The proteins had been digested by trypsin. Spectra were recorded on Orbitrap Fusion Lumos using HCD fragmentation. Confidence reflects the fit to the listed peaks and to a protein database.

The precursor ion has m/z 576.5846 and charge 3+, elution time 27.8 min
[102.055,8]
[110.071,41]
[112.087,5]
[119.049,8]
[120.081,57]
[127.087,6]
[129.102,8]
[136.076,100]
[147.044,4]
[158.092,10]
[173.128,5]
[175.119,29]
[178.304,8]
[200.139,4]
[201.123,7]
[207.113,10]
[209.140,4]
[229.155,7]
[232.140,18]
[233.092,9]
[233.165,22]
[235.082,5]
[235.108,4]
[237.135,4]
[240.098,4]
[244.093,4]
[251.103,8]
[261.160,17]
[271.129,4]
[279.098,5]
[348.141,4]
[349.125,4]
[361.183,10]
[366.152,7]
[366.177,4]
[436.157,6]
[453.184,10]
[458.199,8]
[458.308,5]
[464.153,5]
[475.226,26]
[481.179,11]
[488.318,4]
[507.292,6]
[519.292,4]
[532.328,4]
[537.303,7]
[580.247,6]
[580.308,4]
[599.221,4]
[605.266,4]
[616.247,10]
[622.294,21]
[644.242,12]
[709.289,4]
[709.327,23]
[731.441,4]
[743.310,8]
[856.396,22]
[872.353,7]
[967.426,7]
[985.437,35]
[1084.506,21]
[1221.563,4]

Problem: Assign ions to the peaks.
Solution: y1+ (175.12), y2+ (232.14), y3+ (361.18), y4+ (475.23), y5+ (622.29), y6+ (709.33), y7+ (856.40), y8+ (985.44), y9+ (1084.51), y10+ (1221.56), b2+ (279.10), b5+ (644.24), b6+ (743.31), b7+ (872.35), y1-NH3+ (158.09), y4-NH3+ (458.20), y5-NH3+ (605.27), y8-H2O+ (967.43), a2+ (251.10), a5+ (616.25), int FS-CO (207.11), int HV-CO (209.14), int FS (235.11), int HV (237.14), int NE (244.09), int NNH (366.15), int HVE (366.18), int DNNH (481.18), imm. E (102.06), imm. H (110.07), imm. R-NH3 (112.09), imm. F (120.08), imm. Y (136.08)

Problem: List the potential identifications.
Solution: YDNNHVEFSFNEGR
Probability: 0.99